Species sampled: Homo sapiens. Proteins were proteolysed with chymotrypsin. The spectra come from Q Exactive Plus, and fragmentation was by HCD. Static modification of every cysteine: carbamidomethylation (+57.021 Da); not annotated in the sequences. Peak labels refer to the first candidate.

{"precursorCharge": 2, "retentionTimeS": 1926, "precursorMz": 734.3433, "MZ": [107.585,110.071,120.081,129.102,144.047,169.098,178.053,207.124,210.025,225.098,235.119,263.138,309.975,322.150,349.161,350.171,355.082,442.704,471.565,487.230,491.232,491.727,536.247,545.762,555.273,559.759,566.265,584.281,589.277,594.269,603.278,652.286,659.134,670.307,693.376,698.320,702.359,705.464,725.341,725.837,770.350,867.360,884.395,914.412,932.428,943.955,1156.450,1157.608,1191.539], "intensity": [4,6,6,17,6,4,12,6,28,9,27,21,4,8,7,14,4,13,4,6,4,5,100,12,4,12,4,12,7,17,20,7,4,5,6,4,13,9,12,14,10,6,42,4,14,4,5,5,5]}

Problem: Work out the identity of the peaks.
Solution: 263.138 y2 +PF, 350.171 y3 +S, 487.230 y4 +H, 584.281 y5 +P, 698.320 y6 +N, 932.428 y8 +PH, 536.247 b4, 770.350 b6 +PH, 884.395 b7 +N, 442.704 b7++, 491.232 b8++ +P, 559.759 b9++ +H, 603.278 b10++ +S, 566.265 y5-H2O, 594.269 b10-H2O++, 725.341 p-H2O++, 207.124 PH-CO internal, 225.098 HS internal, 235.119 PH internal, 322.150 PHS internal, 349.161 PHN internal, 670.307 PHNPHS internal, 110.071 H immonium, 120.081 F immonium, 725.837 p-H2O++ isotope

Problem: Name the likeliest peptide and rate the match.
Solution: RYTDPHNPHSPF - 99%

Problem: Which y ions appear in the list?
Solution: y2, y3, y4, y5, y6 and y8.